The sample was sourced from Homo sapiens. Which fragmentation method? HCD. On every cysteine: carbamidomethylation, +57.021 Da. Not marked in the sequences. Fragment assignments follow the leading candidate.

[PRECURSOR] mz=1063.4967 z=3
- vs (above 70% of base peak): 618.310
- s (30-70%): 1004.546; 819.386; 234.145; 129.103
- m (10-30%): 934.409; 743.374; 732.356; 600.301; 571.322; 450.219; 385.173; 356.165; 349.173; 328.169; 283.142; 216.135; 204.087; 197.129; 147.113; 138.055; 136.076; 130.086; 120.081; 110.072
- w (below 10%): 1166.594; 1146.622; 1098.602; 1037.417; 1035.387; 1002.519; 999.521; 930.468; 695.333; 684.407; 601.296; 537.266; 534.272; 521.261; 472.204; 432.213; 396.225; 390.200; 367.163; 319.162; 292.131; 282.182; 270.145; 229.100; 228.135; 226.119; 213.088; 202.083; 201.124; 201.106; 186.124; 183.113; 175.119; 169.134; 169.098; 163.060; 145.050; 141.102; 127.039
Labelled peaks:
- 147.113: y1+
- 234.145: y2+
- 349.173: y3+
- 450.219: y4+
- 521.261: y5+
- 618.310: y6+
- 732.356: y7+
- 819.386: y8+
- 934.409: y9+
- 229.100: b1+
- 129.103: y1-H2O+
- 130.086: y1-NH3+
- 216.135: y2-H2O+
- 432.213: y4-H2O+
- 600.301: y6-H2O+
- 141.102: int. PA-CO
- 169.098: int. PA
- 186.124: int. GK
- 202.083: int. SN
- 270.145: int. PAT
- 283.142: int. NPA
- 385.173: int. PATD
- 472.204: int. PATDS
Candidate peptides: {"[+42.0106]-WAQNDTEPIVLEGKCLVVCDSNPATDSK": "90%"}
Elemental formula: C135H214N36O49S2
Calculated monoisotopic mass: 3187.4802 Da
Explained intensity: 55%
Bond coverage: 10 of 27
Order taken from the database: A2-C19